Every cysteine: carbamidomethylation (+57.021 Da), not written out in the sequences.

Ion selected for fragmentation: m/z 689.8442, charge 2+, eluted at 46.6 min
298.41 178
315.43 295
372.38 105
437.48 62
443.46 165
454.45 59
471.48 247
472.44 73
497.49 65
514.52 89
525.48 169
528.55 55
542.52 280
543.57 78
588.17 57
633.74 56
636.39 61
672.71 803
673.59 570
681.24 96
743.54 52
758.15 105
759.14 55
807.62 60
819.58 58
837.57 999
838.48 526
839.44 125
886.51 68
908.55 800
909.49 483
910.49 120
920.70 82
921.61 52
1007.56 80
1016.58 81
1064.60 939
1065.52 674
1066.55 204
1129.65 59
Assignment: WQGVAPPDAFYK
Reliability: 90%
Lower-ranked matches: -
Precursor mass error: +1.5 ppm | Explained intensity: 71% | Bond coverage: 5 of 11 | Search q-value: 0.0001 | Protein: Peptidase M11 gametolysin domain-containing protein (CHLRE_05g232600v5, A0A2K3DRV8) | Location: 49-60 | Measured neutral mass: 1377.674 Da
Ions assigned: y7 837.57; y10 1064.60; y8 908.55; y10 13C 1065.52; y7 13C 838.48; y8 13C 909.49; b2 315.43; b5 542.52; b4 471.48; b2-17 298.41; b5-17 525.48; a4 443.46; b3 372.38; prec-18^2 681.24; a5 514.52; y9 1007.56; b5 13C 543.57; b4 13C 472.44; b4-17 454.45; y7-18 819.58; y11-18^2 588.17; y4 528.55

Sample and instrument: Species of origin: Chlamydomonas reinhardtii. Experimental condition: run type: fraction series; material: whole cells; fraction: 50. Enzyme: trypsin. Note that fragmentation was by CID. Expect fragment mass errors of up to 0.5 m/z.